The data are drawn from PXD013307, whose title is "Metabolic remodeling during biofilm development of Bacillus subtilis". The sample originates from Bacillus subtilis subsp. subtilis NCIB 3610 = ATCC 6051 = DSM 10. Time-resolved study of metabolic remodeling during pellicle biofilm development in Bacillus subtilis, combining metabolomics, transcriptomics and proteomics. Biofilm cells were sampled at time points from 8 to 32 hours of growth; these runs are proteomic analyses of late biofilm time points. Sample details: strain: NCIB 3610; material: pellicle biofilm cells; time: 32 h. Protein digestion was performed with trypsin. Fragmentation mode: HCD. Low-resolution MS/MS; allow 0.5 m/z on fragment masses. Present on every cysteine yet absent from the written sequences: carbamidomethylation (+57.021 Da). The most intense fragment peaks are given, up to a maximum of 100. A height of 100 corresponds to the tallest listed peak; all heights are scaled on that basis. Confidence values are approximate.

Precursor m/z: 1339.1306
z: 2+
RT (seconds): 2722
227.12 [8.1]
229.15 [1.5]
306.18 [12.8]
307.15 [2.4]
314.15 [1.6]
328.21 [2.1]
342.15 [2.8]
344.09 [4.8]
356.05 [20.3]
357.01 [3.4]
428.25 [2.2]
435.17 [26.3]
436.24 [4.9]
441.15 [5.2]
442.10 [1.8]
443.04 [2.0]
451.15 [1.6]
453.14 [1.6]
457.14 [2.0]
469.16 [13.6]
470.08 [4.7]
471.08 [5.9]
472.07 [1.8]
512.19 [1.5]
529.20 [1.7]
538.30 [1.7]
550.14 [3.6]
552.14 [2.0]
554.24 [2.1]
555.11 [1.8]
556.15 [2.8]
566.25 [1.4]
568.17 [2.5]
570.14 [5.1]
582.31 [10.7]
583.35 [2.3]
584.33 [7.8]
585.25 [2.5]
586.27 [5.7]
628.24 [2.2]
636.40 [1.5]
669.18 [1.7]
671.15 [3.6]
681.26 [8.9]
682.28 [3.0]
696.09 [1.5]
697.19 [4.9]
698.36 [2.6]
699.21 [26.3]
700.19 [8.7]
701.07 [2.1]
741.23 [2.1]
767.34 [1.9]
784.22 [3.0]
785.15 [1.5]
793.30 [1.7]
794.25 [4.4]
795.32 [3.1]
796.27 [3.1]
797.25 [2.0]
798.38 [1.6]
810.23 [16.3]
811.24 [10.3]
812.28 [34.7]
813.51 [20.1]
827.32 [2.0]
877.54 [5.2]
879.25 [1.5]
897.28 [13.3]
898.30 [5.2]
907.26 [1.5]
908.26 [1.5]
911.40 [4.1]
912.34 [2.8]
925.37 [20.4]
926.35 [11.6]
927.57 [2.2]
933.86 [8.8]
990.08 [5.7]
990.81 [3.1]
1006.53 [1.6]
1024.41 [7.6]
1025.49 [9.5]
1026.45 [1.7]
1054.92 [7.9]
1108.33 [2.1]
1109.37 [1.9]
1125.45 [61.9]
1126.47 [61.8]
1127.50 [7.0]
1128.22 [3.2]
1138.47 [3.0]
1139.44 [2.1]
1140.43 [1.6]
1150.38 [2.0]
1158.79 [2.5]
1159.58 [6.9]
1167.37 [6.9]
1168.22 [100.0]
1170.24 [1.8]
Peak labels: 306.18 is y2, 344.09 is b3, 435.17 is y3, 436.24 is y3+i, 441.15 is b4, 442.10 is b4+i, 550.14 is y4, 552.14 is b5-H2O, 570.14 is b5, 671.15 is a6, 681.26 is b6-H2O, 682.28 is b6-H2O+i, 699.21 is b6, 700.19 is b6+i, 784.22 is a7, 794.25 is b7-H2O, 810.23 is y6, 811.24 is y6+i, 812.28 is b7, 897.28 is y7, 898.30 is y7+i, 925.37 is b8, 926.35 is b8+i, 933.86 is y16²⁺, 1024.41 is b9, 1108.33 is y9-NH3, 1109.37 is y9-NH3+i, 1125.45 is y9, 1138.47 is b10, 1139.44 is b10+i
Leading candidate: LDDPEEIIVNTQGKPMSPYDEMR
P(correct): 99%
PTMs: none | Matched intensity: 44% | Bonds covered: 14 of 22 | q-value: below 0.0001 | From protein: 2,3-dihydroxybenzoate-AMP ligase (dhbE, P40871) | Location: 342-364 | Measured neutral mass: 2676.247 Da | Residues whose order the peaks leave open: L1-D3, T11-K14, P15-M16, P18-Y19, M22-R23